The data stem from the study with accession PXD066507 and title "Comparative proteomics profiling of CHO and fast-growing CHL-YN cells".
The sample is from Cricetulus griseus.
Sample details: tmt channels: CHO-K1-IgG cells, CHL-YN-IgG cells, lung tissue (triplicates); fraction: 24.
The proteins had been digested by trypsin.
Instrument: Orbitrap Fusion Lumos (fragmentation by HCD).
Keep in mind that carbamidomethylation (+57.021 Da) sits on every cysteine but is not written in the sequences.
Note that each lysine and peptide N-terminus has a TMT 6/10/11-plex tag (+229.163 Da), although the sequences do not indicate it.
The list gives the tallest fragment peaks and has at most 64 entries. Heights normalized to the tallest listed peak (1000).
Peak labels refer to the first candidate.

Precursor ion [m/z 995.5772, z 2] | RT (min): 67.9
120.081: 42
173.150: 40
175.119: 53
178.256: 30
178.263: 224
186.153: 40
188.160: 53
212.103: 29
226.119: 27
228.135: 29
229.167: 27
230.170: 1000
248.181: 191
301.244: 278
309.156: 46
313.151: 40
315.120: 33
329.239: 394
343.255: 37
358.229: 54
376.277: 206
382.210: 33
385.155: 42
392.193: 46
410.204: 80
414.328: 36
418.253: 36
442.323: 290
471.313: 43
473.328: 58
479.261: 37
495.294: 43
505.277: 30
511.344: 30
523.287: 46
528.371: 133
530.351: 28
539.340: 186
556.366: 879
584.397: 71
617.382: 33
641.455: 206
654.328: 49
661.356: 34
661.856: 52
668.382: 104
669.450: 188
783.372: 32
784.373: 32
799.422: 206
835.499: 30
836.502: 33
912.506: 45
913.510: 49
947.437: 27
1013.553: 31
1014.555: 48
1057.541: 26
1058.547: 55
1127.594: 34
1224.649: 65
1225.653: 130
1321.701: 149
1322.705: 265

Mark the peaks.
376.277,y(1)+
539.340,y(2)+
668.382,y(3)+
799.422,y(4)+
912.506,y(5)+
1013.553,y(6)+
1127.594,y(7)+
1224.649,y(8)+
1321.701,y(9)+
661.356,y(9)++
329.239,b(1)+
442.323,b(2)+
556.366,b(3)+
669.450,b(4)+
301.244,a(1)+
414.328,a(2)+
528.371,a(3)+
641.455,a(4)+
212.103,int PN
228.135,int LN
309.156,int PPN
313.151,int PNT
410.204,int PPNT
523.287,int PPNTI
654.328,int PPNTIM
230.170,whole tag
661.856,y(9)++ isotope
913.510,y(5)+ isotope

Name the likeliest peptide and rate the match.
VLNLPPNTIMEYK, 0.99